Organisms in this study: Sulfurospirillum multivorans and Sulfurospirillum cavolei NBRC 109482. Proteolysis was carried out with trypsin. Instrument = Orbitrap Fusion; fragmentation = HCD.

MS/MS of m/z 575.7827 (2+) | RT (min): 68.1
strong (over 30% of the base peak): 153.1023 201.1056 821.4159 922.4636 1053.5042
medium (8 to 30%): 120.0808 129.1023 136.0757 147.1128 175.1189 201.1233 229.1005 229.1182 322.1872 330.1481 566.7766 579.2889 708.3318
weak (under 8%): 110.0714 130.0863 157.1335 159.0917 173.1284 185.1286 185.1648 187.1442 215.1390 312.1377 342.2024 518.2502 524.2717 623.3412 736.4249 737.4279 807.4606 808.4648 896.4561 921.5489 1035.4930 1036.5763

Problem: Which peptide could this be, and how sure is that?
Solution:
1) PMTLEQEFR (0.99)

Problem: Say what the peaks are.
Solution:
* 120.0808 = imm F
* 175.1189 = y1
* 187.1442 = internal TL-CO
* 201.1056 = a2
* 215.1390 = internal TL
* 229.1005 = b2
* 312.1377 = b3-H2O
* 322.1872 = y2
* 330.1481 = b3
* 518.2502 = y8-H2O++
* 566.7766 = precursor-H2O++
* 579.2889 = y4
* 708.3318 = y5
* 821.4159 = y6
* 922.4636 = y7
* 1035.4930 = y8-H2O
* 1053.5042 = y8

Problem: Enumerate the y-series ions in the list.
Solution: y1, y2, y4, y5, y6, y7 and y8.

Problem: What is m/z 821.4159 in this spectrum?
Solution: Peak at m/z 821.4159, assigned y6: the last 6 residues (LEQEFR), charge 1+.

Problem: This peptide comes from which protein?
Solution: Aspartate ammonia-lyase (aspA1, A0AA86API1, Sulfurospirillum multivorans), residues 194 to 202; the same sequence is also encoded elsewhere (other genes: 1).